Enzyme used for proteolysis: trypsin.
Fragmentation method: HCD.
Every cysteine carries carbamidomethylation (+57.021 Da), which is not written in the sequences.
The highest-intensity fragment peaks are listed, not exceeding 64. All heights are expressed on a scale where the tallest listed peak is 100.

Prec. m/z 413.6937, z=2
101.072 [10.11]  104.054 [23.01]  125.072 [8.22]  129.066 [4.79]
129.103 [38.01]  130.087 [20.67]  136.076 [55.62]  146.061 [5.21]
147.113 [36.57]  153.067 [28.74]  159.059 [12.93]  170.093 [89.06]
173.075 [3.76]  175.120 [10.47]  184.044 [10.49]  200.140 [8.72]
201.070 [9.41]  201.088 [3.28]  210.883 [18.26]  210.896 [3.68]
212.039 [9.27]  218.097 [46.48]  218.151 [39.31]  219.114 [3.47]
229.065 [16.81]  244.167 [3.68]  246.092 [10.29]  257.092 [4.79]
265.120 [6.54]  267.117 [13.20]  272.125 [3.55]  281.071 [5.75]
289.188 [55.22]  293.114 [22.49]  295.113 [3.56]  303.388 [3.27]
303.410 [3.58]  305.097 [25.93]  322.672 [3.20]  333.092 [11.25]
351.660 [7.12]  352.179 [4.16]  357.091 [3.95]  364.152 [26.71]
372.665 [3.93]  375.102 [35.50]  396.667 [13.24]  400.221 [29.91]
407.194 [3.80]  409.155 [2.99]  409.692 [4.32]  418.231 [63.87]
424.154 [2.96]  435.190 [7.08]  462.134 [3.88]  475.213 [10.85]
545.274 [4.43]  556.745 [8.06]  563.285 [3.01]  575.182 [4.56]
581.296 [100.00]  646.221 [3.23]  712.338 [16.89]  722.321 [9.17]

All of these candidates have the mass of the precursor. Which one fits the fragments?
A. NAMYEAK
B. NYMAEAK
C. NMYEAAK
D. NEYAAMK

Answer: C
Matched b and y ions: 3 for A, 5 for B, 8 for C and 2 for D.

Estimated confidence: 99%
Marked peaks:
* 147.113 = y1
* 218.151 = y2
* 289.188 = y3
* 418.231 = y4
* 581.296 = y5
* 712.338 = y6
* 246.092 = b2
* 409.155 = b3
* 129.103 = y1-H2O
* 130.087 = y1-NH3
* 200.140 = y2-H2O
* 400.221 = y4-H2O
* 563.285 = y5-H2O
* 229.065 = b2-NH3
* 218.097 = a2
* 201.088 = internal EA
* 265.120 = internal YE-CO
* 267.117 = internal MY-CO
* 272.125 = internal EAA
* 293.114 = internal YE
* 295.113 = internal MY
* 364.152 = internal YEA
* 424.154 = internal MYE
* 435.190 = internal YEAA
* 104.054 = immonium M
* 136.076 = immonium Y